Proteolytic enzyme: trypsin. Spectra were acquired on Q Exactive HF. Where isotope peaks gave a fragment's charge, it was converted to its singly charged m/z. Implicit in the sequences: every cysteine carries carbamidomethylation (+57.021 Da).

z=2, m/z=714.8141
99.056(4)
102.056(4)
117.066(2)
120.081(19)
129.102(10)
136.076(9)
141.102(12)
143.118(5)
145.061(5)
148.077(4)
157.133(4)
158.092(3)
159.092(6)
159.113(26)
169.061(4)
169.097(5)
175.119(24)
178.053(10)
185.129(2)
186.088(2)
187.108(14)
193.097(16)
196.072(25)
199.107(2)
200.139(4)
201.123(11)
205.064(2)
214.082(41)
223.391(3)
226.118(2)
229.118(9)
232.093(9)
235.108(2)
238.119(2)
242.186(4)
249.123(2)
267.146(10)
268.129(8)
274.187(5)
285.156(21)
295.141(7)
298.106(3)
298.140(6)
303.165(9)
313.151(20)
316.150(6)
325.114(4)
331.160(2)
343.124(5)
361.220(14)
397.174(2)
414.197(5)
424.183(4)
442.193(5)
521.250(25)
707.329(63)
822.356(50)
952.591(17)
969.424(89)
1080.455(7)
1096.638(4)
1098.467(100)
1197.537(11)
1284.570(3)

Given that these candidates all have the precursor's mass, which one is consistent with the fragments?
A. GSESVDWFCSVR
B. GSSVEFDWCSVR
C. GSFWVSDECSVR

B - GSSVEFDWCSVR. Totals of matched b and y ions: 7 for A, 13 for B and 6 for C.

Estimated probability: 0.99
Labelled peaks: 175.119: y1, 274.187: y2, 361.220: y3, 521.250: y4, 707.329: y5, 822.356: y6, 969.424: y7, 1098.467: y8, 1197.537: y9, 1284.570: y10, 145.061: b2, 232.093: b3, 331.160: b4, 158.092: y1-NH3, 1080.455: y8-H2O, 214.082: b3-H2O, 313.151: b4-H2O, 442.193: b5-H2O, 117.066: a2, 303.165: a4, 159.113: internal SV-CO, 169.097: internal SV-H2O, 187.108: internal SV, 201.123: internal VE-CO, 229.118: internal VE, 298.140: internal SVE-H2O, 316.150: internal SVE, 102.056: Imm-E, 120.081: Imm-F, 159.092: Imm-W